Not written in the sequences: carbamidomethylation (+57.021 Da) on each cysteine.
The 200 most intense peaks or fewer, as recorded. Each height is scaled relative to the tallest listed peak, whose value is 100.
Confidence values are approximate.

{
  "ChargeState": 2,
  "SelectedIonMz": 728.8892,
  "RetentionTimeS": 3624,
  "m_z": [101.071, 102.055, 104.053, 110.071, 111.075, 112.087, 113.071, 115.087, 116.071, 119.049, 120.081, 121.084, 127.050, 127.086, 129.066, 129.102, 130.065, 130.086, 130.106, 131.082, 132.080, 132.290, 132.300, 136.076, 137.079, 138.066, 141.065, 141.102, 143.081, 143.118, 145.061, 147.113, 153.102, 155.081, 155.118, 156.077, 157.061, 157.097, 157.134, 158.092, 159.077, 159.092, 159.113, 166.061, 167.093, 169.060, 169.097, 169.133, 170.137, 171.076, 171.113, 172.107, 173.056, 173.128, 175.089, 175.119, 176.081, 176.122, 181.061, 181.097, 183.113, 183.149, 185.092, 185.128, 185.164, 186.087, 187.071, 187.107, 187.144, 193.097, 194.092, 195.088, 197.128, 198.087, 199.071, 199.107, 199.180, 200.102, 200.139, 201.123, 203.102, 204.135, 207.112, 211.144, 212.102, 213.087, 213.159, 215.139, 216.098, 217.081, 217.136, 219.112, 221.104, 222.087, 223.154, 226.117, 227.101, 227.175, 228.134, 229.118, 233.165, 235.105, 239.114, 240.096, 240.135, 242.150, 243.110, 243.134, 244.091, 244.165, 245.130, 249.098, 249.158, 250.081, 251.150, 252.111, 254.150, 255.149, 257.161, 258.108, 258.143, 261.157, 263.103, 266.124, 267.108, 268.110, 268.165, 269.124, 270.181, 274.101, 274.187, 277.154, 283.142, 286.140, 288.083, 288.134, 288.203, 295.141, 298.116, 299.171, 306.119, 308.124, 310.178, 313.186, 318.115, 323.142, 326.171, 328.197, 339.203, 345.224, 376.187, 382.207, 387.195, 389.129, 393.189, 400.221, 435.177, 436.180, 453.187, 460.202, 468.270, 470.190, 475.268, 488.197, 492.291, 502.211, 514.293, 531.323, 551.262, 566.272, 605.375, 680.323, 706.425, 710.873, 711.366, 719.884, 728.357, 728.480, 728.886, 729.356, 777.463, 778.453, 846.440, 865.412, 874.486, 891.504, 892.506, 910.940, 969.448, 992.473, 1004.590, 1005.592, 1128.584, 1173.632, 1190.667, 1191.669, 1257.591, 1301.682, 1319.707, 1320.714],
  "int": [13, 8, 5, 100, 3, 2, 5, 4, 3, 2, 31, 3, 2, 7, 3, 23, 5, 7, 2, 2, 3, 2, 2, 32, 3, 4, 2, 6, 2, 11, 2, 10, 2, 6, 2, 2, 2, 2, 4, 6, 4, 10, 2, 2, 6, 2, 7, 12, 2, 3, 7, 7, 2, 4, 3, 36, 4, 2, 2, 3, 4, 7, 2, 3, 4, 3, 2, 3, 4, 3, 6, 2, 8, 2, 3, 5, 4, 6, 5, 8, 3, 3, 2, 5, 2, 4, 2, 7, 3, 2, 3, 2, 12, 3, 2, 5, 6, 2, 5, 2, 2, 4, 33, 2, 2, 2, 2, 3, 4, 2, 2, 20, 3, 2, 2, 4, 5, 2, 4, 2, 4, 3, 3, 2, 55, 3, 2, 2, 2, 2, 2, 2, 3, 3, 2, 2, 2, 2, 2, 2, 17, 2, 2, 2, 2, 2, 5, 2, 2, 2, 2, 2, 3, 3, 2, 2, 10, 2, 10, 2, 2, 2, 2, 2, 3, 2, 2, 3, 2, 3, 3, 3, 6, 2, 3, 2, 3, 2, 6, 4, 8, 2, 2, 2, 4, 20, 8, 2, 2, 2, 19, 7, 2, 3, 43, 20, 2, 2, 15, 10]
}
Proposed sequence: HEWLNATLFAVR
How sure: 0.99
Molecular formula: C68H101N19O17
Theoretical neutral mass: 1455.7623 Da
Intensity explained: 52%
Cleavages seen: 11 of 11
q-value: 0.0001
From protein: Glycogen phosphorylase (glgP, P0AC86)
Taxon: Escherichia coli
Residues the ladder does not order: none
Interpreted peaks: 102.06 -> Imm-E; 110.07 -> Imm-H; 111.08 -> Imm-H M+1; 112.09 -> Imm-R-NH3; 120.08 -> Imm-F; 121.08 -> Imm-F M+1; 143.12 -> internal AV-CO; 158.09 -> y1-NH3; 159.09 -> Imm-W; 171.11 -> internal AV; 175.12 -> y1; 176.12 -> y1 M+1; 186.09 -> internal NA; 187.14 -> internal TL-CO; 197.13 -> internal TL-H2O; 200.14 -> internal LN-CO; 215.14 -> internal TL; 219.11 -> internal FA; 228.13 -> internal LN; 233.17 -> internal LF-CO; 239.11 -> a2; 249.10 -> b2-H2O; 257.16 -> y2-NH3; 261.16 -> internal LF; 267.11 -> b2; 268.11 -> b2 M+1; 274.19 -> y2; 299.17 -> internal LNA; 328.20 -> y3-NH3; 345.22 -> y3; 400.22 -> internal LNAT; 435.18 -> b3-H2O; 436.18 -> b3-H2O M+1; 453.19 -> b3; 475.27 -> y4-NH3; 492.29 -> y4; 566.27 -> b4; 605.38 -> y5; 706.43 -> y6; 719.88 -> precursor-H2O++; 728.89 -> precursor++; 777.46 -> y7; 891.50 -> y8; 892.51 -> y8 M+1; 1004.59 -> y9; 1005.59 -> y9 M+1; 1173.63 -> y10-NH3; 1190.67 -> y10; 1191.67 -> y10 M+1; 1319.71 -> y11; 1320.71 -> y11 M+1

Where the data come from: The sample material stems from Escherichia coli. Digestion of the proteins employed trypsin. The instrument was Q Exactive, and the fragmentation method was HCD.